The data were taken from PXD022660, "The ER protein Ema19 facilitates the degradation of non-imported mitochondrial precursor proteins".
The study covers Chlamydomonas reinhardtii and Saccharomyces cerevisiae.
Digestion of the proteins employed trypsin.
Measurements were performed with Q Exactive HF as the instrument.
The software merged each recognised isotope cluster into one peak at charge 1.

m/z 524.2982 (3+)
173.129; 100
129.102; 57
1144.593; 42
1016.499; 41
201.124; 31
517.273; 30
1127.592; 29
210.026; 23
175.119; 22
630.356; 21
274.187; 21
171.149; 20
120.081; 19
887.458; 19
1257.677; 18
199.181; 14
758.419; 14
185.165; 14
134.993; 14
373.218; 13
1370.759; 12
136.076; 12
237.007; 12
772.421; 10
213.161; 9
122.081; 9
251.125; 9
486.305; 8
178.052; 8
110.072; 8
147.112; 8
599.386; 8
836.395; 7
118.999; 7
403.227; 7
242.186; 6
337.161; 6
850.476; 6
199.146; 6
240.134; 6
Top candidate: SLILKEEQINEVR, very strong
Mods: none; Error: +0.1 ppm; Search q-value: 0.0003; Source protein: Exocyst complex component SEC5 (SEC5, P89102); Residues: 524-536; Protein's organism: Saccharomyces cerevisiae; Stretches of unproven order: S1-L2
Ion assignments: {"a2+": 173.13, "y1+": 175.12, "b2+": 201.12, "internal-LK": 242.19, "y2+": 274.19, "y3+": 403.23, "y4+": 517.27, "y5+": 630.36, "y6+": 758.42, "y7+": 887.46, "y8+": 1016.50, "y9+": 1144.59, "y10+": 1257.68, "y11+": 1370.76}